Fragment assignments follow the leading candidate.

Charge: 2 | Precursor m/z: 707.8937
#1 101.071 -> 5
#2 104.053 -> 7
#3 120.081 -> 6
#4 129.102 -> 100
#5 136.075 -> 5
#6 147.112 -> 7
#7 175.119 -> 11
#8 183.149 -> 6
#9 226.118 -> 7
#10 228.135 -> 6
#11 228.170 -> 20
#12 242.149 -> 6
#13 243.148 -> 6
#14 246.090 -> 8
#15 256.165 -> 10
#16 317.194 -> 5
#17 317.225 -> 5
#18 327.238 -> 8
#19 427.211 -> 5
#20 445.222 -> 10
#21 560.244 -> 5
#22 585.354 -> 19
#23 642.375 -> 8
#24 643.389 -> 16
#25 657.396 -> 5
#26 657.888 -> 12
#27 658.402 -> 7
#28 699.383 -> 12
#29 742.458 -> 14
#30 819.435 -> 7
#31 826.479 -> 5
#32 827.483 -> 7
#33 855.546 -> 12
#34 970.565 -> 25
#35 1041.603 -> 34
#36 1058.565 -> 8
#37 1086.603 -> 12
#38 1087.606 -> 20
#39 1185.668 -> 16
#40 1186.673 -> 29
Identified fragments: 175.119 y1, 317.194 y3, 643.389 y6, 742.458 y7, 855.546 y8, 970.565 y9, 1041.603 y10, 585.354 y11++, 642.375 y12++, 246.090 b2, 445.222 b4, 560.244 b5, 427.211 b4-H2O, 699.383 p-NH3++, 242.149 internal VAA, 104.053 immonium M
Best candidate: MNKADLVNLVAAR, secure
Modified residues: none
Monoisotopic mass: 1413.7762 Da
Mass error: -2.4 ppm
Share of listed intensity explained: 38%
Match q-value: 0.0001
Order not shown by the fragments: N8-V10

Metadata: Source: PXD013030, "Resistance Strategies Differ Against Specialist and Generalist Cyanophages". The protease used was trypsin. Instrument: Q Exactive; fragmentation: HCD.